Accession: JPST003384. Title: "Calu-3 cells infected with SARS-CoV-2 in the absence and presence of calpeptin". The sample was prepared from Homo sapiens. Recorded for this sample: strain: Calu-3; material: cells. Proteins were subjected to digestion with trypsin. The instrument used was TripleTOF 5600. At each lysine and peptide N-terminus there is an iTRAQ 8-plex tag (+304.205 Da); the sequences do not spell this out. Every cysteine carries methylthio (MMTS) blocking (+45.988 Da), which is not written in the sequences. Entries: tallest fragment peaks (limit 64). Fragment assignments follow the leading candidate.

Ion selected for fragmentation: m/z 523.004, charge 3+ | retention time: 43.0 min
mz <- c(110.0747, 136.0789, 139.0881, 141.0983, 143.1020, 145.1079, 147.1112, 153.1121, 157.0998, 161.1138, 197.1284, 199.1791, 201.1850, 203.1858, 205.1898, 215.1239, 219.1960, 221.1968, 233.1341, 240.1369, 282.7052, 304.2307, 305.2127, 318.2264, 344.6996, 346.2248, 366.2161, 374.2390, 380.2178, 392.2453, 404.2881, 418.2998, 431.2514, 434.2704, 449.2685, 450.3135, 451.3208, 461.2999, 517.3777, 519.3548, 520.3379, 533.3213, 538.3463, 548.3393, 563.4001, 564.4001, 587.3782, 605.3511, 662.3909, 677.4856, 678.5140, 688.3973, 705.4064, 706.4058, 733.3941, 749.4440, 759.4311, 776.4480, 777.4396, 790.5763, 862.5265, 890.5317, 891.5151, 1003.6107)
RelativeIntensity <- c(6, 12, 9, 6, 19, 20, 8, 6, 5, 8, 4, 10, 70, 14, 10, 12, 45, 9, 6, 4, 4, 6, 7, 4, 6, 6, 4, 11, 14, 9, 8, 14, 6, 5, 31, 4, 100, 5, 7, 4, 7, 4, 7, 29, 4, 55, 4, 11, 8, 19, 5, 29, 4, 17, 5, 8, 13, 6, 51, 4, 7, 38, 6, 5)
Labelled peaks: y2++ (282.7052); whole tag (305.2127); b1+ (392.2453); b2-H2O+ (431.2514); b2+ (449.2685); y1+ (451.3208); a3+ (520.3379); b3+ (548.3393); y2+ (564.4001); b4+ (605.3511); y3+ (677.4856); b5-H2O+ (688.3973); b5+ (706.4058); a6+ (749.4440); b6-H2O+ (759.4311); b6+ (777.4396); y4+ (790.5763); a7+ (862.5265); b7+ (890.5317); b8+ (1003.6107)
Rank 1: SGVGTALLLK
Reliability: near certain
Modified residues: only the fixed ones
Molecular formula: C57[13C]14H127N17[15N]2O19
Matched intensity: 51%
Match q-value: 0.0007
Observed mass: 1565.990 Da